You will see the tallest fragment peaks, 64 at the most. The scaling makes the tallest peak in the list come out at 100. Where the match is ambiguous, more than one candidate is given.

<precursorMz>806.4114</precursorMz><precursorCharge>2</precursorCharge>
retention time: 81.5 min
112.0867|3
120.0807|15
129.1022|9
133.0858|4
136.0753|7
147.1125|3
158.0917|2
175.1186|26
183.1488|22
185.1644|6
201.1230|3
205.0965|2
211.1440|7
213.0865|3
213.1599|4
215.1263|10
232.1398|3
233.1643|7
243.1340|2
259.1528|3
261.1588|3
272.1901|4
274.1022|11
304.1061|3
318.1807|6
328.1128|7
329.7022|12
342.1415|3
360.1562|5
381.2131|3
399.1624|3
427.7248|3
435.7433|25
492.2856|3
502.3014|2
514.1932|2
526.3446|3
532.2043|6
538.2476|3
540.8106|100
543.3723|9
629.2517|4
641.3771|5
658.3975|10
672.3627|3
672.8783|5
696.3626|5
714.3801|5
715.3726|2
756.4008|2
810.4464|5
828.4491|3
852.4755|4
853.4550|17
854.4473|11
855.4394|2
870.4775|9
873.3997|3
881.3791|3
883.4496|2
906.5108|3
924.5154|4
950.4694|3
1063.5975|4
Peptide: [-17.0265]-QFTGDPLPDDVLRR [99%]
Molecular formula: C71H110N20O23 | Calculated monoisotopic mass: 1610.8053 Da | Precursor error: +1.8 ppm | Backbone bonds with an ion: 7 of 13 | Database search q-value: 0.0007 | Source protein: Nitroreductase (MSMEI_5022, I7GDL6) | Position in protein: 15-28 | Species: Mycolicibacterium smegmatis
Explained peaks:
112.0867|3 <Imm-R-NH3>
120.0807|15 <Imm-F>
129.1022|9 <?>
133.0858|4 <?>
136.0753|7 <?>
147.1125|3 <?>
158.0917|2 <y1-NH3>
175.1186|26 <y1>
183.1488|22 <int PL-CO>
185.1644|6 <int VL-CO>
201.1230|3 <?>
205.0965|2 <?>
211.1440|7 <int PL>
213.0865|3 <int DP>
213.1599|4 <int VL>
215.1263|10 <?>
232.1398|3 <?>
233.1643|7 <?>
243.1340|2 <?>
259.1528|3 <?>
261.1588|3 <?>
272.1901|4 <?>
274.1022|11 <int TGD>
304.1061|3 <?>
318.1807|6 <?>
328.1128|7 <int PDD>
329.7022|12 <?>
342.1415|3 <b3-H2O>
360.1562|5 <b3>
381.2131|3 <?>
399.1624|3 <b4-H2O>
427.7248|3 <?>
435.7433|25 <y7^2>
492.2856|3 <y8^2>
502.3014|2 <?>
514.1932|2 <b5-H2O>
526.3446|3 <y4-NH3>
532.2043|6 <b5>
538.2476|3 <int PLPDD>
540.8106|100 <y9^2>
543.3723|9 <y4>
629.2517|4 <b6>
641.3771|5 <y5-NH3>
658.3975|10 <y5>
672.3627|3 <?>
672.8783|5 <?>
696.3626|5 <int PDDVLR>
714.3801|5 <?>
715.3726|2 <?>
756.4008|2 <y6-NH3>
810.4464|5 <?>
828.4491|3 <?>
852.4755|4 <y7-H2O>
853.4550|17 <y7-NH3>
854.4473|11 <?>
855.4394|2 <?>
870.4775|9 <y7>
873.3997|3 <?>
881.3791|3 <?>
883.4496|2 <?>
906.5108|3 <?>
924.5154|4 <?>
950.4694|3 <?>
1063.5975|4 <y9-NH3>

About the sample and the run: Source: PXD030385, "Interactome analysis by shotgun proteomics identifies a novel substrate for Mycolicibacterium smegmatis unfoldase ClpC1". The sample material stems from Mycolicibacterium smegmatis MC2 155. Sample conditions: strain: MC2155; treatment: anti-FLAG co-immunoprecipitation. The digest was prepared with trypsin. Which instrument? Q Exactive.